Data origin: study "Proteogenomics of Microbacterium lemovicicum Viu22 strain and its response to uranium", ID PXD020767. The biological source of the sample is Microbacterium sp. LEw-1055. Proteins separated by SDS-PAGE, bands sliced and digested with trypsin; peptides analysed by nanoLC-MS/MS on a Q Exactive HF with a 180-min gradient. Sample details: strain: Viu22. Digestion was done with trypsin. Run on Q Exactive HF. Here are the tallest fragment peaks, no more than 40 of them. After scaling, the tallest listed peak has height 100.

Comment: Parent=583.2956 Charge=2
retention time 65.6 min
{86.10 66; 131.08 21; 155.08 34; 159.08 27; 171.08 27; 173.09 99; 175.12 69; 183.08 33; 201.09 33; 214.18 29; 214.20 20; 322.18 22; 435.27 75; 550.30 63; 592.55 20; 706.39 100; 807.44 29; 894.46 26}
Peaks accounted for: 175.12 -> y1 | 322.18 -> y2 | 435.27 -> y3 | 550.30 -> y4 | 706.39 -> y6 | 807.44 -> y7 | 894.46 -> y8 | 201.09 -> b2 | 183.08 -> b2-H2O | 173.09 -> a2 | 131.08 -> int AS-CO | 159.08 -> int AS | 86.10 -> imm(L/I)
Top candidate: EAASTGVDIFR - very high, 99%
Modifications: none
Mass error: -0.7 ppm
Intensity explained: 84%
Cleavages seen: 8 of 10
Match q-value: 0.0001
Precursor neutral mass: 1164.577 Da